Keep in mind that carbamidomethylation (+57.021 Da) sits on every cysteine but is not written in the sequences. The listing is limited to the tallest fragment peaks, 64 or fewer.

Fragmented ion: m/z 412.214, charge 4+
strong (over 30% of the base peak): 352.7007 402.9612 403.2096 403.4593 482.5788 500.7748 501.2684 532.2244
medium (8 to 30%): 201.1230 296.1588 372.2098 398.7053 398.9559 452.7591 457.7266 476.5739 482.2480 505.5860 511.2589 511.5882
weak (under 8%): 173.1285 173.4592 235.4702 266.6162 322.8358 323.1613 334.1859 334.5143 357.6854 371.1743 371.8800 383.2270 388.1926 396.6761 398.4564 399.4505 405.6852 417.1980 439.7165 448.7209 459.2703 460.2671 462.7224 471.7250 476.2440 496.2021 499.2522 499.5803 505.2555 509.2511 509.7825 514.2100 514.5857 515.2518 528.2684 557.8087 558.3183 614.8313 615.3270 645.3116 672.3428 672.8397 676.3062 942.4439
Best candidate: LSTDDLN[Ammonia-loss]SLIAHAHR
Reliability: 0.90
Chemical formula: C70H112N22O24 | Calculated monoisotopic mass: 1644.8220 Da | Neutral mass: 1644.827 Da | Residues the ladder does not order: S8-L9, A11-R15
Identified fragments: a2 at 173.1285, b2 at 201.1230, y6³⁺ at 235.4702, y5²⁺ at 296.1588, y9³⁺ at 334.5143, y6²⁺ at 352.7007, y10³⁺ at 372.2098, b4 at 417.1980, y8²⁺ at 452.7591, y13³⁺ at 482.5788, y9²⁺ at 501.2684, y14³⁺ at 511.5882, b5-H2O at 514.2100, b5 at 532.2244, y10²⁺ at 557.8087, y11²⁺ at 615.3270, b6 at 645.3116, y12²⁺ at 672.8397, b9 at 942.4439

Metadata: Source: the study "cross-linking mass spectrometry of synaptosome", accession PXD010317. Taxon: Mus musculus. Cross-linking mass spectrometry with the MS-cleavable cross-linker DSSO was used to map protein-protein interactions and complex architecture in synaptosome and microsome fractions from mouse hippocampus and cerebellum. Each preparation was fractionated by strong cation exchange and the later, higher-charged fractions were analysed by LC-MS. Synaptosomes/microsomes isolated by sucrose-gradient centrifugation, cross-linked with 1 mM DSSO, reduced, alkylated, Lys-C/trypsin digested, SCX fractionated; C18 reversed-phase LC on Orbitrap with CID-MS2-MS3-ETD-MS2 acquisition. Protease used: trypsin. For these measurements the instrument was LTQ Orbitrap Elite and fragmentation was done by CID.